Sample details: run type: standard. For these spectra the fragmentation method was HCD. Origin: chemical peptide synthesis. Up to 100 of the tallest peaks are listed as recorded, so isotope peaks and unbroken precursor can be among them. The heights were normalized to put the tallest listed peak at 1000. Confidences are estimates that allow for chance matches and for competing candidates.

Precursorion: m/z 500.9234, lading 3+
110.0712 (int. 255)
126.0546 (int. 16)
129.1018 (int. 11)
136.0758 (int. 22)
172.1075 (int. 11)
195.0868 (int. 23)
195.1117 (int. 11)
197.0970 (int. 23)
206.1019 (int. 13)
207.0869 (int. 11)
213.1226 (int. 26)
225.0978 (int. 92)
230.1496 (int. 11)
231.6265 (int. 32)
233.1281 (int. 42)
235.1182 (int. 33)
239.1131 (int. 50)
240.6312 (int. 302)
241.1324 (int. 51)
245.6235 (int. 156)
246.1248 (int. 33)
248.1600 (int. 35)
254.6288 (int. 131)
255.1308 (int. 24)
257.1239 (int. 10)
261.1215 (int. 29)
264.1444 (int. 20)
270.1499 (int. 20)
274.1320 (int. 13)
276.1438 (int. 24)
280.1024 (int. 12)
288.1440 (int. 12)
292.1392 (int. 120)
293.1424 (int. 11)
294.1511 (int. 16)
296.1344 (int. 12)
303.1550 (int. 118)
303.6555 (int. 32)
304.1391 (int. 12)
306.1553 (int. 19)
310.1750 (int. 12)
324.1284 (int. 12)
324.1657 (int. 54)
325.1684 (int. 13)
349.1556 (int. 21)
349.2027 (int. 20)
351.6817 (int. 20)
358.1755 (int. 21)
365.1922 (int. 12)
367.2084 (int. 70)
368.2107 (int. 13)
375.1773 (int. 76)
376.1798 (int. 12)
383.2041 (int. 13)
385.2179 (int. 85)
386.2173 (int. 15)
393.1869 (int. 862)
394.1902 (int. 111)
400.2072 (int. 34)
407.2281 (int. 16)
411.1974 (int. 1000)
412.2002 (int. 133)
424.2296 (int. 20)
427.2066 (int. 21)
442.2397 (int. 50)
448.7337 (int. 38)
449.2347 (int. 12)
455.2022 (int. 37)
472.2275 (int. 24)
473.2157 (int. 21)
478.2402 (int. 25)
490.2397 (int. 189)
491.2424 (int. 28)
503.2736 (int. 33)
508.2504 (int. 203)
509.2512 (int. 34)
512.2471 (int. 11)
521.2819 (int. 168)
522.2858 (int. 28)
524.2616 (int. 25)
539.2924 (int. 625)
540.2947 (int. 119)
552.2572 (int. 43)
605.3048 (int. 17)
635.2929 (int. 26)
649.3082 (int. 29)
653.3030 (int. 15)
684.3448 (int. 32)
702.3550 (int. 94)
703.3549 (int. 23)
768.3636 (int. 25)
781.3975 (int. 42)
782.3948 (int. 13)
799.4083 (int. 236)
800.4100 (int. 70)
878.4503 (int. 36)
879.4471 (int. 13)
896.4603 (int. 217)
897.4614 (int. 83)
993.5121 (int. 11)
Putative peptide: HSVSPPPPYPGHTK, secure, 99%
Chemical formula: C69H101N19O19 | Error: -2.5 ppm | Order not shown by the fragments: H1-S2, T13-K14
Matched peaks:
411.1974	b4
393.1869	b4-H2O
539.2924	y5
110.0712	immonium H
799.4083	b8
896.4603	y8
508.2504	b5
490.2397	b5-H2O
521.2819	y5-H2O
245.6235	b5-H2O++
412.2002	b4 13C
254.6288	b5++
292.1392	internal PGH
540.2947	y5 13C
303.1550	b6++
394.1902	b4-H2O 13C
702.3550	b7
225.0978	b2
385.2179	y3
897.4614	y8 13C
800.4100	b8 13C
367.2084	y3-H2O
324.1657	b3
239.1131	internal HT
442.2397	y4
552.2572	internal PYPGH
233.1281	internal PY-CO
781.3975	b8-H2O
448.7337	y8++
455.2022	internal YPGH
878.4503	y8-H2O
248.1600	y2
400.2072	b8++
509.2512	b5 13C
246.1248	b5-H2O++ 13C
684.3448	b7-H2O
303.6555	b6++ 13C
261.1215	internal PY
649.3082	internal PPYPGH
522.2858	y5-H2O 13C
491.2424	b5-H2O 13C
255.1308	b5++ 13C
703.3549	b7 13C
195.0868	internal GH
197.0970	b4-H2O++
136.0758	immonium Y
358.1755	internal PPY
424.2296	y4-H2O
270.1499	y5++
351.6817	b7++
306.1553	b3-H2O
605.3048	b6
294.1511	b6-H2O++
386.2173	y3 13C
653.3030	internal PYPGHT
383.2041	a4
325.1684	b3 13C
782.3948	b8-H2O 13C
368.2107	y3-H2O 13C
206.1019	b4++
879.4471	y8-H2O 13C
296.1344	internal GHT
449.2347	y8++ 13C
195.1117	internal PP
207.0869	b2-H2O
293.1424	internal PGH 13C
993.5121	y9
230.1496	y2-H2O
512.2471	internal PPYPG
129.1018	y1-H2O